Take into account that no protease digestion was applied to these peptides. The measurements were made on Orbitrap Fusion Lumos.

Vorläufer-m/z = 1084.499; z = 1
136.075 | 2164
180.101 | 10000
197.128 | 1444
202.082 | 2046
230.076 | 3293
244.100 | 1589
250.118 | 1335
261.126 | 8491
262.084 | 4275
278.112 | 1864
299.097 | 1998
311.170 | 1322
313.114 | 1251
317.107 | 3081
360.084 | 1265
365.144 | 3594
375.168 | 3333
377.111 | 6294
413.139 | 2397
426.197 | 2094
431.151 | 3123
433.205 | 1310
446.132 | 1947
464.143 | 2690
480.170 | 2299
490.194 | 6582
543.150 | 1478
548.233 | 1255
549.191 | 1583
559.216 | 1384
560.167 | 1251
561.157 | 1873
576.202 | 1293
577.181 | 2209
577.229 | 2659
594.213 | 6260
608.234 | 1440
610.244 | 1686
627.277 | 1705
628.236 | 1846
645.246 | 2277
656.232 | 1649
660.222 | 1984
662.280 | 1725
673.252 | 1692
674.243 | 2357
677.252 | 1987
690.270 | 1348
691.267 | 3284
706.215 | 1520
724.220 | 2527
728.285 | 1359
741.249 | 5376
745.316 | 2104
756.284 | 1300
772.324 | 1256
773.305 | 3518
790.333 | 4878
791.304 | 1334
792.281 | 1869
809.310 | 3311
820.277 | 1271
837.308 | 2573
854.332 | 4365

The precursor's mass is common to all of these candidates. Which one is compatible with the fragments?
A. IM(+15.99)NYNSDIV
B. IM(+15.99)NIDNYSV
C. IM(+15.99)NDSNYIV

Selected: C, IM(+15.99)NDSNYIV.

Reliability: 99%
Fragment ions: immonium Y = 136.075, b(2)-CH4SO = 197.128, b(2) = 261.126, internal-NDS-H2O = 299.097, b(3)-CH4SO = 311.170, internal-NDS = 317.107, internal-SNY = 365.144, b(3) = 375.168, internal-M(+15.99)ND = 377.111, b(4)-CH4SO = 426.197, internal-NDSN = 431.151, internal-M(+15.99)NDS = 464.143, internal-DSNY = 480.170, b(4) = 490.194, b(5)-H2O = 559.216, b(5) = 577.229, b(6)-H2O = 673.252, b(6)-NH3 = 674.243, b(6) = 691.267, b(7)-CH4SO = 790.333, b(7)-NH3 = 837.308, b(7) = 854.332